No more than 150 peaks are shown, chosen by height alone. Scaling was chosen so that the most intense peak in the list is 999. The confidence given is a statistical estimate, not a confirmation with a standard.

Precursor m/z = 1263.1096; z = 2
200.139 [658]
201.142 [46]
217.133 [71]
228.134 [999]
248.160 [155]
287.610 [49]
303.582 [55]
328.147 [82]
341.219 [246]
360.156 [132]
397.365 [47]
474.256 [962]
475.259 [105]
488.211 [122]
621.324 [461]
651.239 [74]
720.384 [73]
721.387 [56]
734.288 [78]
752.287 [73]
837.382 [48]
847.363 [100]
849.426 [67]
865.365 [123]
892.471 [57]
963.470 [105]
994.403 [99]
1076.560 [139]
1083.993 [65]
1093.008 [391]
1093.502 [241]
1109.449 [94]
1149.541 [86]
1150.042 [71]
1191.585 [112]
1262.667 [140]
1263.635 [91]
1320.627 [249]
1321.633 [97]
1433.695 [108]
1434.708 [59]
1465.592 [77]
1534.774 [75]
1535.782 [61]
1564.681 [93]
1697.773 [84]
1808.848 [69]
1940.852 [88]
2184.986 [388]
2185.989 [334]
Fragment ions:
* 248.160 = y2
* 474.256 = y4
* 621.324 = y5
* 720.384 = y6
* 849.426 = y7
* 963.470 = y8
* 1076.560 = y9
* 1191.585 = y10
* 1320.627 = y11
* 1433.695 = y12
* 1534.774 = y13
* 1697.773 = y14
* 1940.852 = y16
* 2184.986 = y18
* 1093.008 = y18++
* 1149.541 = y19++
* 228.134 = b2
* 341.219 = b3
* 1808.848 = y15-NH3
* 1083.993 = y18-H2O++
* 200.139 = a2
* 328.147 = internal-PET
* 360.156 = internal-PFD
* 488.211 = internal-PFDQ
* 651.239 = internal-PFDQM[Dioxidation]
* 752.287 = internal-PFDQM[Dioxidation]T
* 201.142 = a2 13C
* 475.259 = y4 13C
* 721.387 = y6 13C
* 1093.502 = y18++ 13C
* 1150.042 = y19++ 13C
* 1321.633 = y11 13C
* 1434.708 = y12 13C
* 1535.782 = y13 13C
* 2185.989 = y18 13C
Possible identities:
#1 NIIPFDQM[Dioxidation]TIEDLNEVFPETK | 85%
Calculated monoisotopic mass: 2524.2043 Da | Share of listed intensity explained: 85% | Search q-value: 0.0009 | Protein's organism: Bos taurus | Observed mass: 2524.205 Da | Order not shown by the fragments: N1-I2, P4-F5, D6-Q7, P18-E19, T20-K21

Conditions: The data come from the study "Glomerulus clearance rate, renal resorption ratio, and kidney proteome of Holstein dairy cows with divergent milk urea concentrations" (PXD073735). The biological material was derived from Bos taurus. Conditions of this sample: strain: German Holstein; material: kidney cortex and medulla; medium: total mixed ration, 15% crude protein. Proteins were subjected to digestion with trypsin. MS used: Q Exactive HF.